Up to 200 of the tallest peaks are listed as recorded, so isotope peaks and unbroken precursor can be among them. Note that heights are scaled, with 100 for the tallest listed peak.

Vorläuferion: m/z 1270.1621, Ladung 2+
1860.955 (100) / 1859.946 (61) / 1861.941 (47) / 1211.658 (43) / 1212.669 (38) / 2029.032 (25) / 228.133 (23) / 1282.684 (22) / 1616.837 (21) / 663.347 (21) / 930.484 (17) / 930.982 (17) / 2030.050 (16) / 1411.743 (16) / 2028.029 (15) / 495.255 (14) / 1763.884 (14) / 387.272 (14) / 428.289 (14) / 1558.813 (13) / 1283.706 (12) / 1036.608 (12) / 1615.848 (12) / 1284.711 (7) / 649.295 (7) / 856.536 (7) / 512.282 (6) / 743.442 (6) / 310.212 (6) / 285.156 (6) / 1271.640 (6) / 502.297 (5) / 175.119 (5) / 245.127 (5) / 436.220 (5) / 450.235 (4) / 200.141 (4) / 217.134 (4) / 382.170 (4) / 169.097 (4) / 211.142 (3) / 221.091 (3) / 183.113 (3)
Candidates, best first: {"LNIGNPAPFGFEAPEEILQDVIR": "99%"}
Mods: none
Molecular formula: C116H179N29O35
Calculated mass: 2538.3118 Da
Backbone bonds with an ion: 13 of 22
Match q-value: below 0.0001
Protein match: Glutamate-pyruvate aminotransferase AlaA (PA2828, Q9I015)
Position in protein: 37-59
Species: Pseudomonas aeruginosa
Precursor neutral mass: 2538.310 Da
What each peak is: 169.10 is internal PA, 175.12 is y1, 200.14 is a2, 217.13 is internal PF-CO, 228.13 is b2, 245.13 is internal PF, 285.16 is internal NIG, 387.27 is y3, 495.26 is b5-NH3, 502.30 is y4, 512.28 is b5, 649.30 is internal PFGFEA, 663.35 is b7-NH3, 743.44 is y6, 856.54 is y7, 930.48 is y16^2, 930.98 is y16^2 13C, 1211.66 is y10, 1212.67 is y10 13C, 1282.68 is y11, 1411.74 is y12, 1558.81 is y13, 1615.85 is y14, 1859.95 is y16, 1860.96 is y16 13C, 2028.03 is y18, 2029.03 is y18 13C, 2030.05 is y18 13C2

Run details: Species: Pseudomonas aeruginosa PAO1. Recorded for this sample: material: cells; medium: M9 minimal medium; time: 16 h (mid-log phase). Proteins were digested with trypsin. Instrument of acquisition: Q Exactive.